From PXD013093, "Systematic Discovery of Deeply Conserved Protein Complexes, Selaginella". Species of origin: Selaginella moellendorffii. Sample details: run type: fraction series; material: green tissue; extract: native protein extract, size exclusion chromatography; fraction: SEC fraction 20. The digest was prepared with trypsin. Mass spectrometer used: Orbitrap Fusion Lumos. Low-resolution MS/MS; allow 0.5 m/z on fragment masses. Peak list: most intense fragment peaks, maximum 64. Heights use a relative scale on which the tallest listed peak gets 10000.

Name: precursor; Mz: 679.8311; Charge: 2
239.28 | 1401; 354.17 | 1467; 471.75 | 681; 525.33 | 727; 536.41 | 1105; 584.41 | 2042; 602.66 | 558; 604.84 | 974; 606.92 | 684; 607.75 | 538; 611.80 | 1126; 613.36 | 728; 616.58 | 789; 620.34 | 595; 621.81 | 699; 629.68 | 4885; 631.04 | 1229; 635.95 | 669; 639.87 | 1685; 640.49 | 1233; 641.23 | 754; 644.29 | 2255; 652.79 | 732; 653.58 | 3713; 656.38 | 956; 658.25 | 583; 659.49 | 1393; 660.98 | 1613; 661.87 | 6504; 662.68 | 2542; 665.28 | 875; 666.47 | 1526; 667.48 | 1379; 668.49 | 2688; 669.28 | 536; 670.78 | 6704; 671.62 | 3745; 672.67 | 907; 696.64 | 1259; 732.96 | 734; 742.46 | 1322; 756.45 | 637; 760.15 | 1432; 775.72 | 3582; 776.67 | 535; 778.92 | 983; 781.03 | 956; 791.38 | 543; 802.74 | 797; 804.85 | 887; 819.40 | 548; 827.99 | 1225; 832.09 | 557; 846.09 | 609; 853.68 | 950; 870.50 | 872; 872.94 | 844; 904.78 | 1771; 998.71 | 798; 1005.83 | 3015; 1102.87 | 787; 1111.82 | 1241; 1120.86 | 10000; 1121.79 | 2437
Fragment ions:
775.72: y7
904.78: y8
1005.83: y9
1120.86: y10
629.68: y11^2
239.28: b2
354.17: b3
584.41: b5
756.45: b7
870.50: b8
998.71: b9
1111.82: b10
1102.87: y10-H2O
853.68: b8-NH3
670.78: p-H2O^2
776.67: y7 M+1
1121.79: y10 M+1
ID: THDTETANQITK
Est. probability: 0.99
Modifications: none
Molecular formula: C55H91N17O23
Monoisotopic mass: 1357.6474 Da
Matched intensity: 42%
Cleavages seen: 9 of 11
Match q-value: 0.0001
Measured neutral mass: 1357.648 Da
Stretches of unproven order: T6-A7, T11-K12